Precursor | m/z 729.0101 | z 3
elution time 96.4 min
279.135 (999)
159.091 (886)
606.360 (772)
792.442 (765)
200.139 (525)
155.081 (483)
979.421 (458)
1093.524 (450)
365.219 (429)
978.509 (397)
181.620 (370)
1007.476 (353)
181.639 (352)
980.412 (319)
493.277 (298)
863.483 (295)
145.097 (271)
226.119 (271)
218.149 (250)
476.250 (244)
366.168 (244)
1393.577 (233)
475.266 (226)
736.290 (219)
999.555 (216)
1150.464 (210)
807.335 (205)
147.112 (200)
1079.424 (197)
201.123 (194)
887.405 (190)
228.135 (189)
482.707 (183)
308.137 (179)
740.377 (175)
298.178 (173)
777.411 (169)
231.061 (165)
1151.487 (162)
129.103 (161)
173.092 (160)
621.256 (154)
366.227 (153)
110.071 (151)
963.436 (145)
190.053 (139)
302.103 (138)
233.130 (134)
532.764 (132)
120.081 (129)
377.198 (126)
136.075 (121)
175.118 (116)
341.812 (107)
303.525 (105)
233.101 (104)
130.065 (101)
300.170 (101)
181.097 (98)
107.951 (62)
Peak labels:
147.112,y1
218.149,y2
365.219,y3
493.277,y4
606.360,y5
792.442,y6
863.483,y7
978.509,y8
1093.524,y9
887.405,y15²⁺
173.092,b2
979.421,b10
1393.577,b14
129.103,y1-H2O
200.139,y2-H2O
201.123,y2-NH3
475.266,y4-H2O
476.250,y4-NH3
155.081,b2-H2O
226.119,b3-H2O
145.097,a2
231.061,internal DD
300.170,internal WL
110.071,imm. H
120.081,imm. F
159.091,imm. W
Potential peptides:
  ATAPAHAEDDLDDAWLQFAK (99%)
Modified residues: none
Theoretical neutral mass: 2184.0124 Da
Mass error: -1.8 ppm
Matched intensity: 56%
Backbone bonds with an ion: 12 of 19
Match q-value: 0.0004
Neutral mass: 2184.008 Da
Stretches of unproven order: A1-T2, A3-A5, H6-D10

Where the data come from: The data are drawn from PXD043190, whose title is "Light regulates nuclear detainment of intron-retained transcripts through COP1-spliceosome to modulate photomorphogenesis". Sample source (organism): Arabidopsis thaliana. Conditions of this sample: genotype: DCS2 overexpression (YFP tag); treatment: immunoprecipitation bait DCS2 (YFP tag). Proteins were cut into peptides with trypsin. MS2 spectra: HCD, acquired on Orbitrap Fusion.